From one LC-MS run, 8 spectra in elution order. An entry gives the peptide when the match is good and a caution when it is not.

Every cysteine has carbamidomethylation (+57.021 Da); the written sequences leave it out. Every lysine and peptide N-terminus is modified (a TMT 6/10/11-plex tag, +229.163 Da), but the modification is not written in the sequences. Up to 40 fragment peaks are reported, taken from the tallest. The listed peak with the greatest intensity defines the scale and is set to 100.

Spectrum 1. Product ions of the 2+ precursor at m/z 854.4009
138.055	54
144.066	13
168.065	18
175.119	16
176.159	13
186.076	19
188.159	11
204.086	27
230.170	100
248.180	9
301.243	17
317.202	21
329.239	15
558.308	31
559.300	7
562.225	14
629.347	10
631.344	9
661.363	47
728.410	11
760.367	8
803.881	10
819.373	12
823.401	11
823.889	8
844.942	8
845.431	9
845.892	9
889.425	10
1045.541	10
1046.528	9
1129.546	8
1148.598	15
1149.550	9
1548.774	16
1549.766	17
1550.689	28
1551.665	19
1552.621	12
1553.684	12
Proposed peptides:
  SWQEETRPGCGAT: fair
Ion assignments:
230.170: cleaved tag
317.202: b1
562.225: y6
819.373: y8
889.425: b5
845.892: prec-NH3++
631.344: b3
1129.546: b7-NH3

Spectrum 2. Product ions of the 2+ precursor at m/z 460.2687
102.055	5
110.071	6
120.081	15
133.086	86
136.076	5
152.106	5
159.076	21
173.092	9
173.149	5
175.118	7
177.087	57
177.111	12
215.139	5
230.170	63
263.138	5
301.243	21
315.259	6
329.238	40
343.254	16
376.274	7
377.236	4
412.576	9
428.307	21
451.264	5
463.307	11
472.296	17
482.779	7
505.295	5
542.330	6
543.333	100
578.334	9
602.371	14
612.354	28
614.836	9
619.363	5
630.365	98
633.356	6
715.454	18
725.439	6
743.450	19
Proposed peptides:
  VVDSLTG: good
Ion assignments:
543.333: b3
630.365: b4
230.170: cleaved tag
177.087: y2
329.238: b1
612.354: b4-H2O
159.076: y2-H2O
301.243: a1
428.307: b2
743.450: b5
715.454: a5
602.371: a4
725.439: b5-H2O
451.264: prec-H2O++
215.139: int(LT)

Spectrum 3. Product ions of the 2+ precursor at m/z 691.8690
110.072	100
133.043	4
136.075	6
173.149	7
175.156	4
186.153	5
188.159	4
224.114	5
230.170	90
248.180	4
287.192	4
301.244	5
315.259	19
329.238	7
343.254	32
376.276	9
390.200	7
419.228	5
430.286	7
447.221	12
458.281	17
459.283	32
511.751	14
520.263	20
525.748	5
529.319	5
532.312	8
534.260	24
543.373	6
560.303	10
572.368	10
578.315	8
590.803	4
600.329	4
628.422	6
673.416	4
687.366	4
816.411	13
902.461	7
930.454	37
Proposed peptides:
  LPCSENHLAL: firm
Ion assignments:
110.072: Imm-H
230.170: cleaved tag
930.454: b6
343.254: b1
534.260: b7++
315.259: a1
816.411: b5
902.461: a6
525.748: b7-NH3++
687.366: b4
133.043: Imm-C(cam)
590.803: b8++

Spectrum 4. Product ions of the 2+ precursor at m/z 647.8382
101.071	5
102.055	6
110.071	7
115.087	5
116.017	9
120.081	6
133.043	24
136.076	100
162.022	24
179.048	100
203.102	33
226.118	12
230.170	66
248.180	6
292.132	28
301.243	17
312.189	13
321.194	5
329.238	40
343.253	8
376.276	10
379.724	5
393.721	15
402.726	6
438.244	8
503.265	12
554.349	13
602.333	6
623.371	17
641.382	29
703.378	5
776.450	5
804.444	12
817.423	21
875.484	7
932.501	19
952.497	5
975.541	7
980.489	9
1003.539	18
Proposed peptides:
  VPQSYAGALC: firm
Ion assignments:
179.048: y1
136.076: Imm-Y
230.170: cleaved tag
329.238: b1
641.382: b4
292.132: y2
133.043: Imm-C(cam)
932.501: b7
1003.539: b8
301.243: a1
623.371: b4-H2O
554.349: b3
804.444: b5
226.118: int(PQ)
875.484: b6
975.541: a8
101.071: Imm-Q
776.450: a5

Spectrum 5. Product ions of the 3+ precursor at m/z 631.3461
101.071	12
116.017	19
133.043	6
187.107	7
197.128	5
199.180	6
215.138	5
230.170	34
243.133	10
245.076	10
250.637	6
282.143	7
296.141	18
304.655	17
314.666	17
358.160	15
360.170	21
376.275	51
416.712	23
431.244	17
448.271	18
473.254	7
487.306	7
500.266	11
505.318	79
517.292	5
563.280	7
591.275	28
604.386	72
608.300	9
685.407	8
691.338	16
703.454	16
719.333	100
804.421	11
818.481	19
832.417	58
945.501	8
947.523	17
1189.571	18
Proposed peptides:
  GSGCQLLEDVVEK: firm
Ion assignments:
719.333: b5
505.318: y2
604.386: y3
832.417: b6
376.275: y1
230.170: cleaved tag
591.275: b4
818.481: y5
1189.571: b9
947.523: y6
431.244: b3
703.454: y4
691.338: a5
358.160: int(LED)
101.071: Imm-Q
804.421: a6
243.133: int(LE)
245.076: int(ED)
945.501: b7
563.280: a4
487.306: y2-H2O
133.043: Imm-C(cam)
215.138: int(LE-CO)

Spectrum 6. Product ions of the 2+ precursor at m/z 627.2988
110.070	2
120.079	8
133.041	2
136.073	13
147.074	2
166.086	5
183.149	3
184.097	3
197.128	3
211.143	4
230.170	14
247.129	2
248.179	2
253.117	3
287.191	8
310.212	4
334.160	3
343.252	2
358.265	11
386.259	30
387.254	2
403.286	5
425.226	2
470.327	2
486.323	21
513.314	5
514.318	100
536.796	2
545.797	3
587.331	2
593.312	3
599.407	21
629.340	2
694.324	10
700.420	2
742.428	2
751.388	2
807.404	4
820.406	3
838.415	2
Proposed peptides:
  TFDGTSYSF: good
Ion assignments:
230.170: cleaved tag
136.073: Imm-Y
120.079: Imm-F
166.086: y1
253.117: y2
593.312: b3
820.406: b6-H2O
838.415: b6
751.388: b5

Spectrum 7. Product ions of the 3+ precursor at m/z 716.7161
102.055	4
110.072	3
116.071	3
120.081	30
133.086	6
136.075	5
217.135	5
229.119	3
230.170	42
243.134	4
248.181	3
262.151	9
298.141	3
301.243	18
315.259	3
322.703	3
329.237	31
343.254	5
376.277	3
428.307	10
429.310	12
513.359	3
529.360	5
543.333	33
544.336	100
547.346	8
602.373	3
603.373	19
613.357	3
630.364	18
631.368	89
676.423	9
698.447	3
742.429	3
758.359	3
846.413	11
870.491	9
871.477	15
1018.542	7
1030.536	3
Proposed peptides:
  LQVDGEFVALPFQPDSR as its M+1 isotope: fair
Ion assignments:
230.170: cleaved tag
120.081: Imm-F
871.477: b6
846.413: y7
262.151: y2
1018.542: b7
343.254: b1
102.055: Imm-E
315.259: a1
1030.536: y9
742.429: b5

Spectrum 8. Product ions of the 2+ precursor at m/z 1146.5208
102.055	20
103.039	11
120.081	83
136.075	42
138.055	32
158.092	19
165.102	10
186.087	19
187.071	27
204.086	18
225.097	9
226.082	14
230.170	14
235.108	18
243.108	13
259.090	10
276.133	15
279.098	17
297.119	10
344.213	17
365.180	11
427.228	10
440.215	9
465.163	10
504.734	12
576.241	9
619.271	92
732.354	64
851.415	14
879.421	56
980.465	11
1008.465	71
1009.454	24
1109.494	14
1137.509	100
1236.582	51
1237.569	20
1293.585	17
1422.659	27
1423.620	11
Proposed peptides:
  NCDLFEEVGEYDFQNAL: firm
Ion assignments:
1137.509: b7
619.271: b3
120.081: Imm-F
1008.465: b6
732.354: b4
879.421: b5
1236.582: b8
136.075: Imm-Y
187.071: int(GE)
102.055: Imm-E
158.092: int(NA-CO)
186.087: int(NA)
344.213: b1
279.098: int(YD)
276.133: int(FQ)
230.170: cleaved tag
243.108: int(QN)
980.465: a6
427.228: y4-H2O
259.090: int(EE)
465.163: int(GEYD)

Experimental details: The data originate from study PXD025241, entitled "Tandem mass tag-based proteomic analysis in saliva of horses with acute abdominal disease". Origin (species): Equus caballus. Recorded for this sample: material: saliva; mixed conditions: acute abdominal disease and healthy horses with pooled internal standard. The peptides come from proteins digested with trypsin. For these measurements the instrument was Q Exactive Plus.